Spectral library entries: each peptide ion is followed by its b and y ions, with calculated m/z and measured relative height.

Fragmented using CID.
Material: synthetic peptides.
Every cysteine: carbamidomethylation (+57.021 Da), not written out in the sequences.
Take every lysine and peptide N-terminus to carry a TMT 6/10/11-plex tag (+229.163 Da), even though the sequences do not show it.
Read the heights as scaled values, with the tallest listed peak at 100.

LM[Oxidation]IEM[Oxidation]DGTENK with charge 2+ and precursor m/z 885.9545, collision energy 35
```
343.254 ... 9 (b1)
376.276 ... 6 (y1)
490.319 ... 22 (y2)
603.374 ... 5 (b3)
619.361 ... 5 (y3)
720.409 ... 2 (y4)
732.416 ... 12 (b4)
777.430 ... 100 (y5)
892.457 ... 5 (y6)
994.479 ... 40 (b6)
1039.493 ... 10 (y7)
1152.548 ... 2 (b8)
1168.535 ... 6 (y8)
1281.619 ... 12 (y9)
1395.633 ... 2 (b10)
1428.655 ... 4 (y10)
```

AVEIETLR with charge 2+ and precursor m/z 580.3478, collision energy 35
```
175.119 ... 16 (y1)
288.203 ... 4 (y2)
301.207 ... 24 (b1)
389.251 ... 62 (y3)
400.276 ... 17 (b2)
430.248 ... 1 (y7^2)
518.293 ... 7 (y4)
529.318 ... 66 (b3)
631.377 ... 56 (y5)
642.402 ... 34 (b4)
760.420 ... 21 (y6)
771.445 ... 100 (b5)
859.488 ... 35 (y7)
872.493 ... 45 (b6)
985.577 ... 17 (b7)
```

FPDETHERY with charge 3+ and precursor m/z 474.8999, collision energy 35
```
182.081 ... 4 (y1)
302.646 ... 61 (y4^2)
338.182 ... 12 (y2)
353.169 ... 76 (y5^2)
377.239 ... 22 (b1)
417.691 ... 24 (y6^2)
467.225 ... 37 (y3)
478.737 ... 3 (b6^2)
523.731 ... 5 (y8^2)
543.259 ... 6 (b7^2)
589.318 ... 100 (b3)
604.284 ... 43 (y4)
621.309 ... 6 (b8^2)
705.331 ... 11 (y5)
718.361 ... 55 (b4)
819.409 ... 16 (b5)
834.374 ... 2 (y6)
```

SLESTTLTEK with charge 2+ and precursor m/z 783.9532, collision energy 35
```
317.202 ... 28 (b1)
376.276 ... 59 (y1)
430.286 ... 28 (b2)
505.318 ... 34 (y2)
559.329 ... 86 (b3)
606.366 ... 73 (y3)
646.361 ... 30 (b4)
719.450 ... 47 (y4)
747.409 ... 24 (b5)
820.498 ... 42 (y5)
848.456 ... 33 (b6)
921.545 ... 34 (y6)
961.540 ... 33 (b7)
1008.577 ... 100 (y7)
1062.588 ... 24 (b8)
1137.620 ... 42 (y8)
1191.631 ... 39 (b9)
1250.704 ... 28 (y9)
```